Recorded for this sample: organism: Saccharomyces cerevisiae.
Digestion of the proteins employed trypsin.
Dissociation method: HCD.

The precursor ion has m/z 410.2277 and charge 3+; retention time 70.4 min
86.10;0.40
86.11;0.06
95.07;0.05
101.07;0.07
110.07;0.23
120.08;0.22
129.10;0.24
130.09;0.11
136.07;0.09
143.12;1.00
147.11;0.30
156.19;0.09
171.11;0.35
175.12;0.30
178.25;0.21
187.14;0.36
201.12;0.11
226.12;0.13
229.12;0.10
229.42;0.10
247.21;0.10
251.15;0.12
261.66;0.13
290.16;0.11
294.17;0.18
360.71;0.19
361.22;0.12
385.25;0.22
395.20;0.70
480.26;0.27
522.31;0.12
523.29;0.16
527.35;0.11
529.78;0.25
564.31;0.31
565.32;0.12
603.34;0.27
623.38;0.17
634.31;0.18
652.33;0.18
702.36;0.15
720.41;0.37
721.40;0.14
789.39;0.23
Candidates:
  GLVGLHETQFK [0.99]
Modifications: none
Chemical formula: C56H89N15O16
Calculated monoisotopic mass: 1227.6612 Da
Precursor neutral mass: 1227.661 Da
Stretches of unproven order: G1-L2, G4-L5, T8-F10
Fragment ions: y1 at 147.11, y4 at 523.29, y5 at 652.33, y6 at 789.39, y6++ at 395.20, y8++ at 480.26, y9++ at 529.78, b2 at 171.11, y1-H2O at 129.10, y1-NH3 at 130.09, y5-H2O at 634.31, a2 at 143.12, int LH at 251.15, imm L/I at 86.10, imm Q at 101.07, imm H at 110.07, imm F at 120.08